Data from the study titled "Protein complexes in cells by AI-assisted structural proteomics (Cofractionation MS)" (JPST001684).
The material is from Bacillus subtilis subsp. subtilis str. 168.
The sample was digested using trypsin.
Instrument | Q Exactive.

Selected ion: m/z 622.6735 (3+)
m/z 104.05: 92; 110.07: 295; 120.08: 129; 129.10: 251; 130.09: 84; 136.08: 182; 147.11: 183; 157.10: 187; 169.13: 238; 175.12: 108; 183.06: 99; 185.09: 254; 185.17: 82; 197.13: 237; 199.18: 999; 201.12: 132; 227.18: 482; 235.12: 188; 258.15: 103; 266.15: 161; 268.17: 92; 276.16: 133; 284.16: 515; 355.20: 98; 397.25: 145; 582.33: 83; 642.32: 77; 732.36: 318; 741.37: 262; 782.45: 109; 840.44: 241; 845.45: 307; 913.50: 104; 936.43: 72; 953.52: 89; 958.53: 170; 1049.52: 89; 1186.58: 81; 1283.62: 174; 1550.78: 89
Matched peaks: 147.11 is y_1; 582.33 is y_6; 782.45 is y_8; 913.50 is y_9; 741.37 is b_7; 840.44 is b_8; 953.52 is b_9; 129.10 is y_1-H2O; 130.09 is y_1-NH3; 104.05 is imm. M; 110.07 is imm. H
Possible identities:
1. MGRPAVEVIMTVLHAGGK (probable)
Molecular formula: C81H140N24O22S2 | Explained intensity: 23% | Backbone bonds with an ion: 6 of 17 | Taxon: Bacillus subtilis | Order taken from the database: M1-E7, T11-V12, L13-G17